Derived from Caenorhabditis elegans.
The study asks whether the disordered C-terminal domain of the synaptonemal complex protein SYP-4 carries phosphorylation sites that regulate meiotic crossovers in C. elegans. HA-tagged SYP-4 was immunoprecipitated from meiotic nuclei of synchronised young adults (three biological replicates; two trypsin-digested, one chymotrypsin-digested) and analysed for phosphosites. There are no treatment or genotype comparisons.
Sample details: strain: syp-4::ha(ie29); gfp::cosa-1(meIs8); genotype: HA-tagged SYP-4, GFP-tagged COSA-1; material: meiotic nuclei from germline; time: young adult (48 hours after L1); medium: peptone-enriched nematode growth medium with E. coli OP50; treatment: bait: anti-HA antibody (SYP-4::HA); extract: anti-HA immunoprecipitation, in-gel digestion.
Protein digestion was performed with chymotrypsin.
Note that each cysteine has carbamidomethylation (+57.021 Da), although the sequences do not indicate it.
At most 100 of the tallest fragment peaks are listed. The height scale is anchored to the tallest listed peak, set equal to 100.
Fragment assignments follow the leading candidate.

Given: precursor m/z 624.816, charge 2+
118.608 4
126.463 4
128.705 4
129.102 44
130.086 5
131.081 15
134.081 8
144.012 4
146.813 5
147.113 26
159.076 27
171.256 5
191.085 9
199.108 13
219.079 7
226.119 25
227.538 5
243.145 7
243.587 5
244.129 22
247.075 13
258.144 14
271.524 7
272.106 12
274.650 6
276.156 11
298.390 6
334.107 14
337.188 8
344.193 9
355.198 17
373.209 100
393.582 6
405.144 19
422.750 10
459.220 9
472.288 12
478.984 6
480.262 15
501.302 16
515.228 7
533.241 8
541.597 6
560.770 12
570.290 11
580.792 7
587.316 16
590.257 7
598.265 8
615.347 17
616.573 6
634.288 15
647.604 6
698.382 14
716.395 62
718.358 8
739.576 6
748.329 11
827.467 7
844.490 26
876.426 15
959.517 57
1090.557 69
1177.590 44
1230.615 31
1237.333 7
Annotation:
| m/z | ion |
|---|---|
| 147.113 | y(1) |
| 276.156 | y(2) |
| 373.209 | y(3) |
| 501.302 | y(4) |
| 615.347 | y(5) |
| 716.395 | y(6) |
| 844.490 | y(7) |
| 422.750 | y(7)++ |
| 959.517 | y(8) |
| 480.262 | y(8)++ |
| 1090.557 | y(9) |
| 1177.590 | y(10) |
| 159.076 | b(2) |
| 405.144 | b(4) |
| 533.241 | b(5) |
| 634.288 | b(6) |
| 748.329 | b(7) |
| 876.426 | b(8) |
| 129.102 | y(1)-H2O |
| 130.086 | y(1)-NH3 |
| 258.144 | y(2)-H2O |
| 355.198 | y(3)-H2O |
| 698.382 | y(6)-H2O |
| 827.467 | y(7)-NH3 |
| 272.106 | b(3)-H2O |
| 515.228 | b(5)-H2O |
| 131.081 | a(2) |
| 191.085 | int. SM-CO |
| 219.079 | int. SM |
| 243.145 | int. NK |
| 244.129 | int. DK |
| 247.075 | int. MD |
| 334.107 | int. SMD |
| 344.193 | int. KTN |
| 459.220 | int. DKTN |
| 472.288 | int. KTNK |
Putative peptide: ASMDKTNKPEK
Assignment confidence: 0.99
Formula: C51H89N15O19S
Calculated mass: 1247.6180 Da
Share of listed intensity explained: 76%
Cleavages seen: 10 of 10
Neutral mass: 1247.617 Da
Peptide ends: one end was not made by the enzyme
Residues the ladder does not order: none